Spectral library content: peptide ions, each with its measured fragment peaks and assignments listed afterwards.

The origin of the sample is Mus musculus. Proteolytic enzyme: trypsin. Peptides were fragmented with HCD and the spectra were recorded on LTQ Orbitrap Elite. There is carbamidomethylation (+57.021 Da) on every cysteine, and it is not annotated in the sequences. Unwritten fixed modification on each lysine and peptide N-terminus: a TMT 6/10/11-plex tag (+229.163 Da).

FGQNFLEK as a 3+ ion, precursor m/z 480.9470
mz:107.049; relInt:3
mz:116.017; relInt:13
mz:119.049; relInt:3
mz:120.081; relInt:100; ion:F immonium
mz:123.044; relInt:4
mz:133.043; relInt:18
mz:136.076; relInt:40
mz:147.044; relInt:3
mz:165.055; relInt:29
mz:173.150; relInt:3
mz:175.157; relInt:3
mz:178.212; relInt:8
mz:182.081; relInt:24
mz:217.097; relInt:3
mz:226.083; relInt:4
mz:229.154; relInt:18
mz:230.171; relInt:54; ion:whole tag
mz:233.165; relInt:2
mz:234.124; relInt:3
mz:239.666; relInt:4
mz:244.159; relInt:3; ion:y2-H2O 2+
mz:248.180; relInt:3
mz:283.105; relInt:3
mz:315.260; relInt:15
mz:328.129; relInt:7
mz:330.234; relInt:2
mz:343.254; relInt:48
mz:349.244; relInt:9; ion:a1
mz:358.228; relInt:7
mz:375.274; relInt:2
mz:376.276; relInt:48; ion:y1
mz:377.237; relInt:26; ion:b1
mz:385.152; relInt:5
mz:434.260; relInt:32; ion:b2
mz:440.307; relInt:7
mz:451.287; relInt:18
mz:457.296; relInt:3
mz:469.299; relInt:4
mz:478.325; relInt:10
mz:487.309; relInt:11; ion:y2-H2O
mz:505.319; relInt:72; ion:y2
mz:523.345; relInt:23
mz:528.336; relInt:2
mz:534.324; relInt:16; ion:a3
mz:553.390; relInt:11
mz:561.327; relInt:3
mz:562.319; relInt:69; ion:b3
mz:570.382; relInt:2
mz:575.340; relInt:28
mz:618.403; relInt:31; ion:y3
mz:631.339; relInt:6
mz:632.363; relInt:2
mz:633.391; relInt:7
mz:638.354; relInt:36
mz:648.367; relInt:23; ion:a4
mz:659.342; relInt:3; ion:b4-NH3
mz:661.390; relInt:10
mz:666.350; relInt:39
mz:676.362; relInt:74; ion:b4
mz:732.427; relInt:3
mz:751.442; relInt:4
mz:778.407; relInt:3
mz:795.436; relInt:15; ion:a5
mz:823.429; relInt:8; ion:b5
Match probability: 99%